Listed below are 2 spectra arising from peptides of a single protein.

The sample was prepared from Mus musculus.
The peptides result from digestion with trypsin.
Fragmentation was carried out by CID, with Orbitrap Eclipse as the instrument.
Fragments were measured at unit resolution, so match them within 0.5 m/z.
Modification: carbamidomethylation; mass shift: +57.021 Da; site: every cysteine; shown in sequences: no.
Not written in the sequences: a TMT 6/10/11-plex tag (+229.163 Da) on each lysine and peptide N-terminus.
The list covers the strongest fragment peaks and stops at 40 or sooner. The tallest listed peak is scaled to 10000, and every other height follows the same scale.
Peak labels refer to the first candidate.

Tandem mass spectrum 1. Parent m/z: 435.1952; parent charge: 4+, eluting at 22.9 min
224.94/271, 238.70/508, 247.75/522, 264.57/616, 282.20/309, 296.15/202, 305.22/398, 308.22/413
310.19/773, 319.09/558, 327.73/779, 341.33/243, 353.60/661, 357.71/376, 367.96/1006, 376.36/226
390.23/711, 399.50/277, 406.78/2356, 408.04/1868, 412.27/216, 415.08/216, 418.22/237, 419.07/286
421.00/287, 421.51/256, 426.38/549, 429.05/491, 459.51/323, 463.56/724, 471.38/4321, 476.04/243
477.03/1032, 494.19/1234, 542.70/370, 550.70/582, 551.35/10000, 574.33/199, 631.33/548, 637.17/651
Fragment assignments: y8(3+) = 367.96 | b1 = 390.23 | y6(2+) = 406.78 | y7(2+) = 471.38 | b2 = 477.03 | y8(2+) = 551.35 | b3 = 637.17
Top hit: CSCCEMNVHRR, 99%

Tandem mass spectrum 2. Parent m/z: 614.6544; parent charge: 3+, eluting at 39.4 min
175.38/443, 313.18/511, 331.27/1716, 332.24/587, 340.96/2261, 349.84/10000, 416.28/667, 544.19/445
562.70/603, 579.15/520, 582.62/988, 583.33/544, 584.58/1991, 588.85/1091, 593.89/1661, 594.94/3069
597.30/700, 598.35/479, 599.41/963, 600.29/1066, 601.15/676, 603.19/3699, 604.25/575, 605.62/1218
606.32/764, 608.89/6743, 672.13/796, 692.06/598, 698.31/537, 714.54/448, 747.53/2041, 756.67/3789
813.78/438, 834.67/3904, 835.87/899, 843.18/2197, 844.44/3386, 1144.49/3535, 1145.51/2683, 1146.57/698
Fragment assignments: y2-H2O = 313.18 | y2 = 331.27 | y5(2+) = 349.84 | b2 = 416.28 | y4-NH3 = 544.19 | b4 = 600.29 | precursor-H2O(3+) = 608.89 | b11(2+) = 692.06 | y5 = 698.31 | b12-H2O(2+) = 747.53 | b12(2+) = 756.67 | b13(2+) = 834.67 | b9 = 1144.49 | b9+i = 1145.51
Top hit: SVPSLCGVDHTERR, 99%

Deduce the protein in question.
Protein kinase C gamma type (Prkcg, P63318).

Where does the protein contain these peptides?
CSCCEMNVHRR (131-141), SVPSLCGVDHTERR (145-158).

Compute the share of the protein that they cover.
Coverage: 25 of 697 residues, 4%.